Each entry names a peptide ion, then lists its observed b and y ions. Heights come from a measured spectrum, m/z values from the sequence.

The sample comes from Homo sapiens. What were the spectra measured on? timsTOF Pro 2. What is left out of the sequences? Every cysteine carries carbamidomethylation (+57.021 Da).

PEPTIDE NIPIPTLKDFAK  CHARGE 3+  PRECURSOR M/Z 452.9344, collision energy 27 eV
460.266	88	y8^2+
480.245	58	y4
565.334	52	y10^2+
608.340	100	y5
721.424	39	y6
822.472	96	y7
919.525	48	y8

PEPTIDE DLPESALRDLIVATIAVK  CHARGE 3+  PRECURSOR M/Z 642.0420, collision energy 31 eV
317.218	24	y3
441.738	21	b8^2+
455.214	11	b4
499.251	19	b9^2+
531.350	7	y5
555.793	33	b10^2+
602.387	11	y6
612.335	22	b11^2+
613.283	12	b6
656.422	15	y12^2+
701.456	27	y7
735.456	57	y14^2+
799.977	30	y15^2+
814.540	14	y8
848.504	100	y16^2+
882.468	15	b8
927.624	10	y9
997.495	11	b9
1042.651	13	y10
1110.579	12	b10
1223.663	7	b11

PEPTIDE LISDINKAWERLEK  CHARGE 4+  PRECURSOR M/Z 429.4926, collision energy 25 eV
227.175	44	b2
530.301	64	y8^2+
545.341	60	y4
587.322	40	y9^2+
674.383	61	y5
744.894	100	y12^2+
860.462	7	y6
931.500	44	y7
1041.573	70	b9
1173.637	40	y9

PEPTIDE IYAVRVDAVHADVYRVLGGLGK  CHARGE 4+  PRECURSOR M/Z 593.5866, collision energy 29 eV
374.240	81	y4
562.814	60	b10^2+
588.840	72	y11^2+
598.333	100	b11^2+
624.359	79	y12^2+
655.846	75	b12^2+
692.888	34	y13^2+
742.423	95	y14^2+
777.941	52	y15^2+
817.457	35	b7
888.494	34	b8
987.562	45	b9
1061.647	29	y10

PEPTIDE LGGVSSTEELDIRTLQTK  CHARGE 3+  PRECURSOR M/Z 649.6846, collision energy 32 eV
228.134	49	b3
248.160	35	y2
327.203	44	b4
414.235	26	b5
430.272	46	y7^2+
489.303	20	y4
590.351	18	y5
602.314	21	b7
608.848	35	y10^2+
673.370	44	y11^2+
723.894	73	y12^2+
731.357	29	b8
746.452	39	y6
767.410	86	y13^2+
810.926	100	y14^2+
859.536	52	y7
860.400	11	b9
860.460	55	y15^2+
888.971	73	y16^2+
917.481	58	y17^2+
974.563	22	y8
1087.647	15	y9
1088.511	26	b11
1216.690	9	y10
1345.732	31	y11

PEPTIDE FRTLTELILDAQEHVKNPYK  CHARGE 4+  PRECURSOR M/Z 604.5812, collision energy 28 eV
431.245	38	b7^2+
487.787	26	b8^2+
607.320	26	y10^2+
619.356	19	b5
664.833	28	y11^2+
721.375	100	y12^2+
748.399	16	b6
777.917	39	y13^2+
861.483	32	b7
885.494	8	y7
974.567	3	b8

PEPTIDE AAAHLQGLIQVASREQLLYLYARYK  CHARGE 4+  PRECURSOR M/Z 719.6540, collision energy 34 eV
351.178	52	b4
381.716	62	b8^2+
407.235	73	y6^2+
464.262	71	b5
488.766	100	y7^2+
502.288	84	b10^2+
537.314	63	y4
545.308	48	y8^2+
551.822	68	b11^2+
592.320	65	b6
649.342	54	b7
700.378	96	y5
762.426	53	b8
773.428	66	b15^2+
813.462	49	y6
837.458	79	b16^2+
851.967	84	y13^2+
875.510	52	b9
887.486	53	y14^2+
894.000	51	b17^2+
937.020	36	y15^2+
950.542	62	b18^2+
976.525	50	y7
1001.049	42	y16^2+
1003.568	49	b10
1032.073	27	b19^2+
1088.615	42	b20^2+
1089.609	18	y8
1330.752	11	y10

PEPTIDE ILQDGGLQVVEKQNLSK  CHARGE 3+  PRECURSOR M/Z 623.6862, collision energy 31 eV
234.145	30	y2
355.234	20	b3
461.272	5	y4
473.272	20	y8^2+
522.806	29	y9^2+
527.282	15	b5
584.304	24	b6
586.835	21	y10^2+
643.377	22	y11^2+
671.888	18	y12^2+
697.388	12	b7
700.399	28	y13^2+
717.425	15	y6
757.912	38	y14^2+
821.942	100	y15^2+
846.468	8	y7
861.973	19	b16^2+
878.484	20	y16^2+
945.536	15	y8
1044.605	22	y9
1172.663	5	y10
1514.817	9	y14

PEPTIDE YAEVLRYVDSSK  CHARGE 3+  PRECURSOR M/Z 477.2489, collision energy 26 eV
235.108	59	b2
436.204	22	y4
484.264	52	y8^2+
533.798	22	y9^2+
598.320	52	y10^2+
633.838	100	y11^2+
698.336	21	y6
967.521	34	y8
1066.589	27	y9

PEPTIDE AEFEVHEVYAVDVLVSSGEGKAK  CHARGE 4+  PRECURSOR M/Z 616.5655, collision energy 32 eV
403.266	29	y4
431.735	25	y9^2+
471.222	44	b8^2+
488.277	41	y10^2+
588.272	44	b10^2+
589.330	54	y6
676.362	16	y7
680.378	30	y14^2+
695.320	18	b12^2+
713.325	26	b6
744.854	38	b13^2+
761.909	56	y15^2+
763.394	100	y8
862.463	46	y9
941.436	23	b8
975.547	44	y10
1104.500	18	b9
1175.537	37	b10

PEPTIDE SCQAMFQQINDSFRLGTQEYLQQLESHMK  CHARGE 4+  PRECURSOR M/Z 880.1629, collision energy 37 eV
248.070	100	b2
278.153	64	y2
376.129	71	b3
415.212	64	y3
447.166	67	b4
502.244	85	y4
557.290	67	y9^2+
578.206	71	b5
631.287	59	y5
725.275	44	b6
744.371	76	y6
817.896	56	y13^2+
846.406	84	y14^2+
853.333	68	b7
872.429	22	y7
1000.488	29	y8
1094.476	26	b9
1098.049	72	y18^2+
1113.572	29	y9
1203.036	60	b20^2+
1212.584	60	y20^2+
1269.126	60	y21^2+
1276.635	37	y10
1323.546	6	b11
1333.156	52	y22^2+